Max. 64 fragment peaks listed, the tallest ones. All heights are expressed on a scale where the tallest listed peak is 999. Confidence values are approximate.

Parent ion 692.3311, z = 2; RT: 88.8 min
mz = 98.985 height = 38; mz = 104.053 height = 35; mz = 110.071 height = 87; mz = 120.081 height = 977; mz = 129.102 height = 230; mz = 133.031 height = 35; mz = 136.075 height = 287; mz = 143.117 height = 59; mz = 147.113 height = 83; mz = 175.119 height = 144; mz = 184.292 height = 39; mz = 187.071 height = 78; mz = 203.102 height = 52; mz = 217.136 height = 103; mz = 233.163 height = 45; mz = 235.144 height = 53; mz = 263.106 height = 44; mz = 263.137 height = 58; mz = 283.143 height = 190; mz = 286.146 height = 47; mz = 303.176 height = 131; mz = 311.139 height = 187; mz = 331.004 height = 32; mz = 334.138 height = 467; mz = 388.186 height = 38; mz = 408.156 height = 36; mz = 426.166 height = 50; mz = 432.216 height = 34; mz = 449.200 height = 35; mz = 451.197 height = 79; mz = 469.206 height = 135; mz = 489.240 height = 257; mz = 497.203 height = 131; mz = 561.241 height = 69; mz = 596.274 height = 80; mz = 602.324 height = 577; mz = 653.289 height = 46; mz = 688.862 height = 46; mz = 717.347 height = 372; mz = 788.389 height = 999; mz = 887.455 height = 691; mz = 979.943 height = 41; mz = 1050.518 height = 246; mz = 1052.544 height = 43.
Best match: ADFYVADIGEGAR (99%)
Calculated monoisotopic mass: 1382.6466 Da
Precursor error: +0.7 ppm
Share of listed intensity explained: 83%
Bonds covered: 10 of 12
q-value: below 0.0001
Source protein: Galactokinase (galK, A0ABM5M2A2)
Location: 373-385
Order not shown by the fragments: A1-D2, G11-A12
Peak identities: 120.08 is Imm-F, 136.08 is Imm-Y, 175.12 is y1, 187.07 is b2, 235.14 is internal YV-CO, 263.14 is internal YV, 283.14 is internal FY-CO, 286.15 is y3-NH3, 303.18 is y3, 311.14 is internal FY, 334.14 is b3, 426.17 is internal DFY, 432.22 is y4, 449.20 is internal YVAD, 469.21 is a4, 489.24 is y5, 497.20 is b4, 596.27 is b5, 602.32 is y6, 717.35 is y7, 788.39 is y8, 887.46 is y9, 1050.52 is y10

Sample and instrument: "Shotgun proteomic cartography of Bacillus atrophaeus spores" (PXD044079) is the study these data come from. The material is from Bacillus atrophaeus ATCC 9372. Protein cleavage by trypsin. MS/MS acquired on Q Exactive HF.